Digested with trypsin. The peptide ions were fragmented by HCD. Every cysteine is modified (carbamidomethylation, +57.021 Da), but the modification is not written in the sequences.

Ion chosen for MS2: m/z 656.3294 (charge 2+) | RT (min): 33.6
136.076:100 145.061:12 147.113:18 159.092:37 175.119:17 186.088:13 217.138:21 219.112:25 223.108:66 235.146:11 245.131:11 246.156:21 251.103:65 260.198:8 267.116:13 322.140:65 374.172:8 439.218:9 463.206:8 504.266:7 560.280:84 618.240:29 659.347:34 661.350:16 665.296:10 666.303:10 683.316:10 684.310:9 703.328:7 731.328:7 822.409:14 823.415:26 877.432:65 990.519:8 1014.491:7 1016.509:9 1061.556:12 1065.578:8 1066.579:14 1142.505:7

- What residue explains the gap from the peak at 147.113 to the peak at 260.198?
  The distance between the peaks is 113.085, which fits the residue mass of leucine or isoleucine (L/I), 113.084.

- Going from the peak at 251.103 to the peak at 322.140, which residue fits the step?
  Observed difference: 71.037. Matching residue: alanine (A). Residue mass: 71.037.

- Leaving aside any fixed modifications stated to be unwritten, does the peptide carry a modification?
  None.

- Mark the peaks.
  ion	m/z
imm(Y)	136.076
y1	147.113
a2	223.108
int. PF	245.131
b2	251.103
y2	260.198
b3	322.140
int. PFE	374.172
y7²⁺	439.218
y4	504.266
int. PFEED	618.240
int. PFEEDI	731.328
y7	877.432
y8	990.519
y9	1061.556

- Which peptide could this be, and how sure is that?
  1) SYALPFEEDIK	99%